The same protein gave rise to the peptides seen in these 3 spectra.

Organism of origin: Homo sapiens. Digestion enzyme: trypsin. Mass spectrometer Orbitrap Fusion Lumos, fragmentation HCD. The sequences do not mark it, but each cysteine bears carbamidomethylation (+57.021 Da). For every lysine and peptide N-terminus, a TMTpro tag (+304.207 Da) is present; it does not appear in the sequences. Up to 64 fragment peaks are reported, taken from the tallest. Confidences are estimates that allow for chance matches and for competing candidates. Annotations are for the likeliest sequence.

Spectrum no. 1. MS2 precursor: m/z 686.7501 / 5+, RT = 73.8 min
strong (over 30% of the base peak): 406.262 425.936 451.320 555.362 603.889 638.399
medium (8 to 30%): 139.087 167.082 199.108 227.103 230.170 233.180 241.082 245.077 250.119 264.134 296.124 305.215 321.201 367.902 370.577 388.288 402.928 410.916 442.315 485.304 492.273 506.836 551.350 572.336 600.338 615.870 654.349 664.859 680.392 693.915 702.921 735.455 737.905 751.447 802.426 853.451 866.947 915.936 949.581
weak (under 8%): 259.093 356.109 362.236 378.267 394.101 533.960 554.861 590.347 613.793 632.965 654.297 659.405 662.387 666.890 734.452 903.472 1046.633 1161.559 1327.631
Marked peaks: 555.362 (y4^2+), 406.262 (b1), 603.889 (y5^2+), 638.399 (y6-H3PO4^2+), 451.320 (y1), 572.336 (b3-H3PO4), 751.447 (y8-H3PO4^2+), 305.215 (tag ion), 506.836 (y3^2+), 402.928 (y5^3+), 551.350 (b5-H3PO4^2+), 866.947 (b10-H3PO4^2+), 442.315 (y2^2+), 615.870 (b6-H3PO4^2+), 737.905 (b8-H3PO4^2+), 802.426 (b9-H3PO4^2+), 600.338 (b5^2+), 370.577 (y4^3+), 245.077 (internal-ED), 915.936 (b10^2+), 664.859 (b6^2+), 702.921 (y7-H3PO4^2+), 680.392 (b7-H3PO4^2+), 485.304 (b2-H2O), 241.082 (internal-EE-H2O), 227.103 (internal-EP), 199.108 (internal-EP-CO), 533.960 (y8^3+), 394.101 (internal-PES(ph)), 378.267 (a1), 259.093 (internal-EE), 903.472 (internal-PKEED), 659.405 (internal-PKE)
Suggested sequence: TPS(ph)PKEEDEEPES(ph)PPEKK
Posterior probability: 0.98

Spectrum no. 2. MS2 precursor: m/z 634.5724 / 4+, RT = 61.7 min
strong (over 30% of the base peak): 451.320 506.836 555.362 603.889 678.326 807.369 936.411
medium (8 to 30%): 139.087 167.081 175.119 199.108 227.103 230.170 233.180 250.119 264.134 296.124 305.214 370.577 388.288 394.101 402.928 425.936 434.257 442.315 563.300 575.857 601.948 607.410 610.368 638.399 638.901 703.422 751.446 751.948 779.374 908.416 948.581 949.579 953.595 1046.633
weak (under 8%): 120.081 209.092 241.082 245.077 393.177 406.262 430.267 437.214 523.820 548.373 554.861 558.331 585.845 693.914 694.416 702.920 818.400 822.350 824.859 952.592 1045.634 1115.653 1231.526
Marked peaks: 555.362 (y4^2+), 678.326 (b3), 807.369 (b4), 936.411 (b5), 603.889 (y5^2+), 451.320 (y1), 506.836 (y3^2+), 434.257 (b1), 442.315 (y2^2+), 563.300 (b2), 305.214 (tag ion), 908.416 (a5), 638.901 (y6-H3PO4^2+ isotope), 638.399 (y6-H3PO4^2+), 402.928 (y5^3+), 779.374 (a4), 199.108 (internal-EP-CO), 394.101 (internal-PES(ph)), 370.577 (y4^3+), 751.948 (y8-H3PO4^2+ isotope), 227.103 (internal-EP), 703.422 (y7-H3PO4^2+ isotope), 751.446 (y8-H3PO4^2+), 702.920 (y7-H3PO4^2+), 245.077 (internal-ED), 209.092 (internal-EP-H2O), 1231.526 (b8-H3PO4), 406.262 (a1)
Suggested sequence: EEDEEPES(ph)PPEKK
Posterior probability: 0.99

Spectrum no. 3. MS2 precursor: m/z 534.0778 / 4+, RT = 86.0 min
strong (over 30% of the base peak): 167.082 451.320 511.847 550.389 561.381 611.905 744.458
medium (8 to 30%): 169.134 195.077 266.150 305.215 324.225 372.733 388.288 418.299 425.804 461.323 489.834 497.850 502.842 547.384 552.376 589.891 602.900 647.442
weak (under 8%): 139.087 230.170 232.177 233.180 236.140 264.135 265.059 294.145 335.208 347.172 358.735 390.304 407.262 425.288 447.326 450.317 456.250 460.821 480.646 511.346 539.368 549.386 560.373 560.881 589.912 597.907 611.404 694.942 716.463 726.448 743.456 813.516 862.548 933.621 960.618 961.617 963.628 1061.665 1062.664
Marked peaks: 451.320 (y1), 511.847 (b4^2+), 561.381 (b5^2+), 611.905 (b6^2+), 550.389 (y2), 461.323 (b3^2+), 425.804 (b2^2+), 502.842 (b4-H2O^2+), 647.442 (y3), 305.215 (tag ion), 602.900 (b6-H2O^2+), 418.299 (b1), 324.225 (y3^2+), 552.376 (b5-H2O^2+), 358.735 (y4-H3PO4^2+), 265.059 (internal-PS(ph)), 694.942 (b8-H3PO4^2+), 716.463 (y4-H3PO4), 813.516 (y5-H3PO4), 390.304 (a1), 407.262 (y5-H3PO4^2+), 456.250 (y5^2+)
Suggested sequence: LKATVTPS(ph)PVK
Posterior probability: 0.99

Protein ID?
Nuclear ubiquitous casein and cyclin-dependent kinase substrate 1 (NUCKS1, Q9H1E3).

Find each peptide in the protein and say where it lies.
LKATVTPSPVK (174-184), TPSPKEEDEEPESPPEKK (202-219), EEDEEPESPPEKK (207-219).

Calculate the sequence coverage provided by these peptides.
They cover 12% of the protein, 29 of its 243 residues.